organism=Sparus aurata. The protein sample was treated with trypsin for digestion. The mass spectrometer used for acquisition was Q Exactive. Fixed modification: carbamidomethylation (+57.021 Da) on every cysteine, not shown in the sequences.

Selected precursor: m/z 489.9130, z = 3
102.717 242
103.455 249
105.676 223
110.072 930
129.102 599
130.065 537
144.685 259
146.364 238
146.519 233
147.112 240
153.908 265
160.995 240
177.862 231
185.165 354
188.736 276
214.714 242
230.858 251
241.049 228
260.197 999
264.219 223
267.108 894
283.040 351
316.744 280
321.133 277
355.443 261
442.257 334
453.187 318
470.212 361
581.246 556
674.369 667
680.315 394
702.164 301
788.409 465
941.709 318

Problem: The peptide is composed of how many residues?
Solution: 12 amino acid residues.

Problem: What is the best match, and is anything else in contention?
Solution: HEWQVNGLEDLK (prob. 99%)

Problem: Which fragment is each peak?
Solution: 147.11 -> y1 | 260.20 -> y2 | 674.37 -> y6 | 788.41 -> y7 | 267.11 -> b2 | 453.19 -> b3 | 581.25 -> b4 | 680.32 -> b5 | 129.10 -> y1-18 | 110.07 -> H immonium

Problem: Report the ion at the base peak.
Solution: The signal at m/z 260.197 corresponds to y2, namely the last 2 residues (LK), charge 1+.

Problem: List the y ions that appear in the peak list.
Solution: y1, y2, y6 and y7.

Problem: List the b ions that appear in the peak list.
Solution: b2, b3, b4 and b5.

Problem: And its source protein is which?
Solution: Cofilin 1 (CFL1, A0A671TTS1), residues 188 to 199.